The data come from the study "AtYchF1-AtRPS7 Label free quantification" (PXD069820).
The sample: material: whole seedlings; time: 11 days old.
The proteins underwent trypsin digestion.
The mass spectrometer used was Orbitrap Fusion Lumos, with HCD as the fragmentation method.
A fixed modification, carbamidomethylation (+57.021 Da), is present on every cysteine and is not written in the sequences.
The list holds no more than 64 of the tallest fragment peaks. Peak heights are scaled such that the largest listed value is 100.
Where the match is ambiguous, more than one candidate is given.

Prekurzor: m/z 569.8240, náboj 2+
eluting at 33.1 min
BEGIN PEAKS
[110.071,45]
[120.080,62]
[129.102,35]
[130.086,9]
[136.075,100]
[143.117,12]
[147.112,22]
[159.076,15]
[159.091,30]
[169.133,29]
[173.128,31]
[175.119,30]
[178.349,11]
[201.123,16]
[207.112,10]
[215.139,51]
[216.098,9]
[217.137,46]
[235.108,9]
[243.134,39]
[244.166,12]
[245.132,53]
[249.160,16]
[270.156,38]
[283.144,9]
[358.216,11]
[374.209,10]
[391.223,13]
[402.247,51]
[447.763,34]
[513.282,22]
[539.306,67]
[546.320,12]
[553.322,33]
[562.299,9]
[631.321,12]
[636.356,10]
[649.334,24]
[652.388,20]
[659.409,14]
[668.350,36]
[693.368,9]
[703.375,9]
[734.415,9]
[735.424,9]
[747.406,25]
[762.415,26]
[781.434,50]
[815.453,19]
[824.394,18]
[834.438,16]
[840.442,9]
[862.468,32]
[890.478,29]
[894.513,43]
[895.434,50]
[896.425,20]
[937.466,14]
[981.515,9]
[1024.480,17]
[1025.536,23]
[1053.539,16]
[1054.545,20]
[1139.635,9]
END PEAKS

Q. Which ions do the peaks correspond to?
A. y1 175.119, y4 553.322, y5 668.350, y6 781.434, y6++ 391.223, y7 894.513, y7++ 447.763, y8++ 513.282, b2 245.132, b3 358.216, a2 217.137, imm H 110.071

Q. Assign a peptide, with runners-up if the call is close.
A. LMILDHIQR
Est. probability: 99%
Next best: none found
Another precursor seems to contribute: RIEYSLQYIHGIGR, 3+, precursor 568.98. Ions: y4 402.247, y5 539.306, b4 562.299, b5 649.334, y6 652.388, b6 762.415, y7 815.453, b7 890.478, b8 1053.539